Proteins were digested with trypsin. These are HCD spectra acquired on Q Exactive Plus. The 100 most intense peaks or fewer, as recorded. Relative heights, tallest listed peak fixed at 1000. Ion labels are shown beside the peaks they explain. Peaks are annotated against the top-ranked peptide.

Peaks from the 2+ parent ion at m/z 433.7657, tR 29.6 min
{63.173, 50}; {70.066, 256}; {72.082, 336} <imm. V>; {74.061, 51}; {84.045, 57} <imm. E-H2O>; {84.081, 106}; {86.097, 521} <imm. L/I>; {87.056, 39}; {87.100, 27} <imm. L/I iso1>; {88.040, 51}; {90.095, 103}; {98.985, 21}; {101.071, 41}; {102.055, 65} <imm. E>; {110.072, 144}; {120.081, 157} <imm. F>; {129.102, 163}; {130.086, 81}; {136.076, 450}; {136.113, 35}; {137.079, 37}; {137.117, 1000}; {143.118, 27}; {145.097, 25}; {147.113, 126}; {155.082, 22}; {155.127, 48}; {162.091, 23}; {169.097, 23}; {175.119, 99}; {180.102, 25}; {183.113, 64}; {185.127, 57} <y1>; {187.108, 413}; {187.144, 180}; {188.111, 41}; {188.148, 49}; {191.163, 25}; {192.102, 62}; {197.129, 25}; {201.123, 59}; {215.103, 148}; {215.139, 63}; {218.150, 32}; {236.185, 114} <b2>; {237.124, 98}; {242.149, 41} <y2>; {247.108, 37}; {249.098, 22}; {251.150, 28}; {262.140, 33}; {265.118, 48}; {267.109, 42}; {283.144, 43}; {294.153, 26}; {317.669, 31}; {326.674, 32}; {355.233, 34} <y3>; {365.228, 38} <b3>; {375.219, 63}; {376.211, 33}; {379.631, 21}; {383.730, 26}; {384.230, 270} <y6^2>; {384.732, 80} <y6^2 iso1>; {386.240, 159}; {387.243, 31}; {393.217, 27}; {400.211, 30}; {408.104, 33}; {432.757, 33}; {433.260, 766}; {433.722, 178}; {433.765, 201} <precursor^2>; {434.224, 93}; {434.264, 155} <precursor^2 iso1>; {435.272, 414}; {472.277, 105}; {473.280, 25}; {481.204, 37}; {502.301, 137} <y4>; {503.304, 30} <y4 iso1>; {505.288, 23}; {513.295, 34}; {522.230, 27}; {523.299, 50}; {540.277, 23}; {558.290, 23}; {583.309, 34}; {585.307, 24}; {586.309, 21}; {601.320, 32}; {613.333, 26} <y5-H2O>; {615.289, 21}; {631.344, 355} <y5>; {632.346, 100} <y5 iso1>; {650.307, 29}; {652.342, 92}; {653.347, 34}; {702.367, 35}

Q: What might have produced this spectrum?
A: VK(+8)EFLGR(+10) (near certain)

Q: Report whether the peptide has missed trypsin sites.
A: No.

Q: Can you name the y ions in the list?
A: y1, y2, y3, y4, y5 and y6.